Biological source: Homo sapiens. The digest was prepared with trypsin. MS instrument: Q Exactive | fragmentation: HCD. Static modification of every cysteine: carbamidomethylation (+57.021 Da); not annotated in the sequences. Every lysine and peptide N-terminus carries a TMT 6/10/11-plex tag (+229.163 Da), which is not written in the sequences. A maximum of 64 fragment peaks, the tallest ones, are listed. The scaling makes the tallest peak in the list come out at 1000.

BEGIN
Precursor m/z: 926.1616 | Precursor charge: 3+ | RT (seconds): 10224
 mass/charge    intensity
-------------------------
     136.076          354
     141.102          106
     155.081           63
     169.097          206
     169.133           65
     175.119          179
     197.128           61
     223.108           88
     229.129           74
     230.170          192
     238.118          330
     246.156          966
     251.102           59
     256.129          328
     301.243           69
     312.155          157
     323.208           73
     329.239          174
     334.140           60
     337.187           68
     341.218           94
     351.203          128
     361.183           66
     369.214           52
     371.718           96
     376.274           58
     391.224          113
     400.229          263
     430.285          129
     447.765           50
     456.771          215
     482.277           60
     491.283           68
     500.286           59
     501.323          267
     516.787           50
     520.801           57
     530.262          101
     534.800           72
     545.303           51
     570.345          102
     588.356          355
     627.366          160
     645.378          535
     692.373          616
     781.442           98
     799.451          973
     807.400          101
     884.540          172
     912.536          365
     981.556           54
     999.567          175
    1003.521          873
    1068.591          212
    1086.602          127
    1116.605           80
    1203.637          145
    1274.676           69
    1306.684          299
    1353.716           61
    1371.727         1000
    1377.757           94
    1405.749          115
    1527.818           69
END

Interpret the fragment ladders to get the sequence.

Precursor neutral mass is 2775.463 Da (m/z 926.1616, charge state 3+).

For the y series, read from the C-terminus and start from water plus a proton (19.018):
y1 175.119: +156.101 = R
y2 246.156: +71.037 = A
y3 361.183: +115.027 = D
y5 545.303: +184.120 = a gap (could be A + L/I, in either order)
y6 692.373: +147.070 = F
y7 807.400: +115.027 = D
y9 1003.521: +196.121 = a gap (could be P + V, in either order)
y10 1116.605: +113.084 = L/I
y11 1203.637: +87.032 = S
y12 1274.676: +71.039 = A
y13 1371.727: +97.051 = P
y? 1527.818: +156.091 = a gap (could be R, or G + V, in either order)
From the last y ion up to MH+: 1248.65 = an unread stretch

For the b series, read from the N-terminus and start from a proton (1.007):
b1 329.239: +328.232 = V with the terminal +229.16
b2 430.285: +101.046 = T
b3 501.323: +71.038 = A
b4 588.356: +87.033 = S
b5 645.378: +57.022 = G
b7 799.451: +154.073 = a gap (could be G + P, in either order)
b8 912.536: +113.085 = L/I
b9 999.567: +87.031 = S
b10 1086.602: +87.035 = S
b12 1306.684: +220.082 = a gap (could be G + Y, in either order)
b13 1405.749: +99.065 = V

From b 1086.602, y 1527.818 and the neutral mass: 163.06 = Y
From b 1306.684, y 1527.818 and the neutral mass: 57.02 = G

Sequence with mass gaps: VTASG<154.073>LSSYGVPASL<196.121>DF<184.120>DAR. Any L could be I.

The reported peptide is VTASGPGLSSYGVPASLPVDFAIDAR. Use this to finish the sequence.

The gap of 154.073 is PG, calculated 154.074.
The gap of 196.121 is PV, calculated 196.121.
The gap of 184.120 is AI, calculated 184.121.
The peptide's calculated mass is 2775.465 Da.

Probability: 99%
Annotation:
  175.119 y(1)+
  246.156 y(2)+
  361.183 y(3)+
  545.303 y(5)+
  692.373 y(6)+
  807.400 y(7)+
  1003.521 y(9)+
  1116.605 y(10)+
  1203.637 y(11)+
  1274.676 y(12)+
  1371.727 y(13)+
  1527.818 y(15)+
  329.239 b(1)+
  430.285 b(2)+
  501.323 b(3)+
  588.356 b(4)+
  645.378 b(5)+
  799.451 b(7)+
  912.536 b(8)+
  999.567 b(9)+
  1086.602 b(10)+
  1306.684 b(12)+
  1405.749 b(13)+
  229.129 y(2)-NH3+
  1353.716 y(13)-H2O+
  570.345 b(4)-H2O+
  627.366 b(5)-H2O+
  781.442 b(7)-H2O+
  981.556 b(9)-H2O+
  1068.591 b(10)-H2O+
  301.243 a(1)+
  884.540 a(8)+
  1377.757 a(13)+
  141.102 internal PA-CO
  155.081 internal GP
  169.097 internal PA
  169.133 internal VP-CO
  197.128 internal VP
  223.108 internal SY-CO
  238.118 internal PAS-H2O
  251.102 internal SY
  256.129 internal PAS
  312.155 internal PVD
  334.140 internal DFA
  369.214 internal PASL
  530.262 internal PVDFA
  136.076 Imm-Y
  230.170 cleaved tag